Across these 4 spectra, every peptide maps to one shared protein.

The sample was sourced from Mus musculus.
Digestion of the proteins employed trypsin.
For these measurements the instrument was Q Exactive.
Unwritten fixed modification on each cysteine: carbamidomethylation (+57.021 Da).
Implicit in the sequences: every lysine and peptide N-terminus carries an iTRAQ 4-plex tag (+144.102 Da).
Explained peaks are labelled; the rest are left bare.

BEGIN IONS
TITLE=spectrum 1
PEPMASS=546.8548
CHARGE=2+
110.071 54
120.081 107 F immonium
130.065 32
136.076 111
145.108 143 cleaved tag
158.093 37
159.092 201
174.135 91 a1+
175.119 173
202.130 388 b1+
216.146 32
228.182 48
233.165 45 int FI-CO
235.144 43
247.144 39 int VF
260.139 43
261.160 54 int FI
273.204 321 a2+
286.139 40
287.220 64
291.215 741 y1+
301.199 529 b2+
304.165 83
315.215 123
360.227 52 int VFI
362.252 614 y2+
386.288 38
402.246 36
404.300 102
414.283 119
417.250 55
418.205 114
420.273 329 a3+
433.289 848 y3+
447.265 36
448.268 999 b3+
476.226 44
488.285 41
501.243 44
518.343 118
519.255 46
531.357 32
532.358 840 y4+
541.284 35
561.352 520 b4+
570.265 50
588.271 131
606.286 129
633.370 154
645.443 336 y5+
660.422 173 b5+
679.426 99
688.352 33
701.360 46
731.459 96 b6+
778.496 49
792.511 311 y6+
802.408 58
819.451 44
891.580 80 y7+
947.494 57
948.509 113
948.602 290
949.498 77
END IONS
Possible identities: {"GVFIVAAK": 0.99}

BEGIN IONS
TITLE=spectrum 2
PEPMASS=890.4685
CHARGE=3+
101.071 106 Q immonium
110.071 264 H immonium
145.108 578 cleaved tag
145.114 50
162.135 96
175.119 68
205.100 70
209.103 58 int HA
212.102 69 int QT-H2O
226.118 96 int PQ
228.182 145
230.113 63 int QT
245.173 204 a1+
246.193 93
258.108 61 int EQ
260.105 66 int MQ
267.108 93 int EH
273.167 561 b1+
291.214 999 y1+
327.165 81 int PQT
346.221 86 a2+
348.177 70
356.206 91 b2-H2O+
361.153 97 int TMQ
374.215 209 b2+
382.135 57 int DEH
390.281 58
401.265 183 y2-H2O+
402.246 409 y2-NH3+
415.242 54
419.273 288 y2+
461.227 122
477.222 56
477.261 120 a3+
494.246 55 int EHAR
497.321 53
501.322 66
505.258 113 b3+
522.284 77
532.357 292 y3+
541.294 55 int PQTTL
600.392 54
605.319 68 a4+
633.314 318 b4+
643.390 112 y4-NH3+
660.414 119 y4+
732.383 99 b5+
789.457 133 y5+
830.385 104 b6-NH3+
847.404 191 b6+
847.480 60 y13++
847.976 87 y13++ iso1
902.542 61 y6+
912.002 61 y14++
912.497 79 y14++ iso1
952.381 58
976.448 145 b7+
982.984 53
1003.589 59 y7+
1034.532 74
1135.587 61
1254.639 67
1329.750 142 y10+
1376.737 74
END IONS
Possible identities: {"QTMQVDEHARPQTTLEQLQK": 0.99}

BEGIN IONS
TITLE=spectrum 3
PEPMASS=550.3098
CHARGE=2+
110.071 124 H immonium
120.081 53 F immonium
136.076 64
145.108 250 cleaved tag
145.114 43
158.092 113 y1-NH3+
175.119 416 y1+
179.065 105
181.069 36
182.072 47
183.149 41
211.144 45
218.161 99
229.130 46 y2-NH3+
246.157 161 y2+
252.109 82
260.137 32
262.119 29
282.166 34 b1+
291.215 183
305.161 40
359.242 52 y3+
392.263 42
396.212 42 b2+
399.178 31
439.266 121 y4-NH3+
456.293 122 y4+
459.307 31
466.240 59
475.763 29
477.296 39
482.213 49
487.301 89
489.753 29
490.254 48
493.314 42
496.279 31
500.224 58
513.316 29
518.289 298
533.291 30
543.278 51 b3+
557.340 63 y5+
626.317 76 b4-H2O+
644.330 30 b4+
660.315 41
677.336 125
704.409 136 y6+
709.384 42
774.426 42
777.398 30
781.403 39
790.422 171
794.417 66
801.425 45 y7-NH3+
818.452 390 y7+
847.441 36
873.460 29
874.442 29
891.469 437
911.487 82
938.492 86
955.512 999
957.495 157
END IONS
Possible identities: {"HNFTPLAR": 0.99}

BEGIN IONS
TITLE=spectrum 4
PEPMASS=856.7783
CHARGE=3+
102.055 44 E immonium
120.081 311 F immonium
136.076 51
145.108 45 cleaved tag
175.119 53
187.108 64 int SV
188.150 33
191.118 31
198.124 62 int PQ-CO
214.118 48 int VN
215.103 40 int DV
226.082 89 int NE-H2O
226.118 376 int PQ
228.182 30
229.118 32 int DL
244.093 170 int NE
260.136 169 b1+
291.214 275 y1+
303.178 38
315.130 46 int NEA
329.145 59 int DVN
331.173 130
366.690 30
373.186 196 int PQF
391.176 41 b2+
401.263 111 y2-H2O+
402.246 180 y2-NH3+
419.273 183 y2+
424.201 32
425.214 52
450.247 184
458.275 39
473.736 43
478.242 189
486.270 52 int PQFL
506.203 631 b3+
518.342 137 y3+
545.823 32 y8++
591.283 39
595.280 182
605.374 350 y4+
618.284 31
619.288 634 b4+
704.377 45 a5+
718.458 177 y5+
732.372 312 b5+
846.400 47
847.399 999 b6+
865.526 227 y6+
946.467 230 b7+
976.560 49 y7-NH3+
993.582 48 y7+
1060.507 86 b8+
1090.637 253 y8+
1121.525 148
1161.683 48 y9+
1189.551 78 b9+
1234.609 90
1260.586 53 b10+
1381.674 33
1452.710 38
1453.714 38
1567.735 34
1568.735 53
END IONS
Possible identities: {"DMDLIDVNEAFAPQFLSVQK": 0.99}

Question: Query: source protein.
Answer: 3-ketoacyl-CoA thiolase, mitochondrial (Acaa2, Q8BWT1).

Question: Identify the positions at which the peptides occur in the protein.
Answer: GVFIVAAK (6-13), QTMQVDEHARPQTTLEQLQK (215-234), HNFTPLAR (271-278), DMDLIDVNEAFAPQFLSVQK (313-332).

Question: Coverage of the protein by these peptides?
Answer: A total of 56 of 397 residues (14%).